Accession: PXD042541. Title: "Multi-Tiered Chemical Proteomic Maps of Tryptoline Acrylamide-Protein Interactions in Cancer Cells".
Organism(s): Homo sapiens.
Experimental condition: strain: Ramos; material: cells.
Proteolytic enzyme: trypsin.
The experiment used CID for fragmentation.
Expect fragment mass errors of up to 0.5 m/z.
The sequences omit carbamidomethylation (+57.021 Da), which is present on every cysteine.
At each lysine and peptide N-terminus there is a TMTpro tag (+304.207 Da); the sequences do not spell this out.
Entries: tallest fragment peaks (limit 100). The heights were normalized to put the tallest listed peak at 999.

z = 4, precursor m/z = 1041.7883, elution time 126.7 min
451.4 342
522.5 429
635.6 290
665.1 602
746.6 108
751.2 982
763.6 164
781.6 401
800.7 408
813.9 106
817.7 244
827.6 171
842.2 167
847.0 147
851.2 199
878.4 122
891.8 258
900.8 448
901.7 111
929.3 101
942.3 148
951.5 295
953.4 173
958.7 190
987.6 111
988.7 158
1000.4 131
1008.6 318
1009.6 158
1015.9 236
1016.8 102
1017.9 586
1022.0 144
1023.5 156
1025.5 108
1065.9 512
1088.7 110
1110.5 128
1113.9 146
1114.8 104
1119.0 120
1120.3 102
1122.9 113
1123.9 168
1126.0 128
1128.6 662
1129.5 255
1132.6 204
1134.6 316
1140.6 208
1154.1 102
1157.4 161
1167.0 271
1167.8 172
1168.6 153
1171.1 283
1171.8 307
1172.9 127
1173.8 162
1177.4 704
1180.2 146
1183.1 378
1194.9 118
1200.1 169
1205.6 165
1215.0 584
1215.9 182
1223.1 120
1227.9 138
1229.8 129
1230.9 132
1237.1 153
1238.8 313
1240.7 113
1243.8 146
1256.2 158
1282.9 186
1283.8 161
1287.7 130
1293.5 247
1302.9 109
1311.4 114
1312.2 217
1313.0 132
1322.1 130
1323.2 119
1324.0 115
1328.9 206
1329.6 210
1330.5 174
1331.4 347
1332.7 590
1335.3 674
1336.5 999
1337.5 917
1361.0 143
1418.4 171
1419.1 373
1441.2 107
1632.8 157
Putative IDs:
#1 MMVDKDGDVTVTN[+0.9840]DGATILSMMDVDHQIAK (likely, 75%)
Peak identities: 451.4: y1; 522.5: y2; 635.6: y3; 665.1: b6^2; 746.6: y4-17 or y10^2; 751.2: b8^2; 763.6: y4; 781.6: b4; 800.7: b9^2; 851.2: b10^2; 900.8: y5 or b11^2; 1015.9: y6; 1016.8: y6 M+1; 1017.9: y16^2; 1114.8: y7; 1132.6: y18^2; 1177.4: b27^3; 1183.1: y19^2; 1215.0: b28^3; 1229.8: y8; 1238.8: b29^3; 1332.7: y22^2; 1361.0: y9; 1419.1: y24^2; 1632.8: b25^2